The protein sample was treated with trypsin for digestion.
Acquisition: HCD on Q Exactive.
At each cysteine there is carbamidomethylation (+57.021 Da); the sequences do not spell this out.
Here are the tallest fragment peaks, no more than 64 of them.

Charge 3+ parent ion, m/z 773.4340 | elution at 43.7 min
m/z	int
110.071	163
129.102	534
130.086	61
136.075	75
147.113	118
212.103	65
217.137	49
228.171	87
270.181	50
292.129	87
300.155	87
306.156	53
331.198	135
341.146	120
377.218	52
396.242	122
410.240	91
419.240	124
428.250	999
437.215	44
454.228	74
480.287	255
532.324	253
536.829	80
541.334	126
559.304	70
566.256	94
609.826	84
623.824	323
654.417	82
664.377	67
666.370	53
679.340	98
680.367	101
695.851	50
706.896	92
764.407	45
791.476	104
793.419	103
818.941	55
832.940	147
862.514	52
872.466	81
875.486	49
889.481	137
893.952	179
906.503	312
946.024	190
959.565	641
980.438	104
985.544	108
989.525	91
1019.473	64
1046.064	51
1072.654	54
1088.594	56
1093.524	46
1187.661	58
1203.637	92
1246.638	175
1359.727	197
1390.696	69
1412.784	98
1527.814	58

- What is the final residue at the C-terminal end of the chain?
  Residue: lysine (K).

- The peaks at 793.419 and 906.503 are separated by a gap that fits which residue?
  Here the gap is 113.084, a match for leucine or isoleucine (L/I) with its residue mass of 113.084.

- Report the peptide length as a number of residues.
  It has 21 residues.

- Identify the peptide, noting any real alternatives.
  VKLEGHELPNELPAHLLPPSK
Confidence in the match: firm, 99%

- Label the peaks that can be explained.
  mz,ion
147.113,y1
331.198,y3
428.250,y4
541.334,y5
654.417,y6
791.476,y7
396.242,y7(2+)
862.514,y8
959.565,y9
480.287,y9(2+)
1072.654,y10
536.829,y10(2+)
1412.784,y13
706.896,y13(2+)
989.525,y18(2+)
1046.064,y19(2+)
228.171,b2
664.377,b6
793.419,b7
906.503,b8
559.304,b10(2+)
1246.638,b11
623.824,b11(2+)
1359.727,b12
680.367,b12(2+)
1527.814,b14
764.407,b14(2+)
832.940,b15(2+)
889.481,b16(2+)
946.024,b17(2+)
129.102,y1-H2O
130.086,y1-NH3
410.240,y4-H2O
985.544,b9-H2O
212.103,int PN
300.155,int LEG
306.156,int PAH
341.146,int PNE
419.240,int LPAH
437.215,int LEGH
454.228,int ELPN
532.324,int PAHLL
110.071,imm. H

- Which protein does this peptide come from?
  EH domain-containing protein 3 (EHD3, Q9NZN3), residues 510 to 530.

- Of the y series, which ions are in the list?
  y1, y3, y4, y5, y6, y7, y8, y9, y10, y13, y18 and y19.

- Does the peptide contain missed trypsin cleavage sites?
  Missed sites: 1, after K2.

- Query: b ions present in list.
  b2, b6, b7, b8, b10, b11, b12, b14, b15, b16 and b17.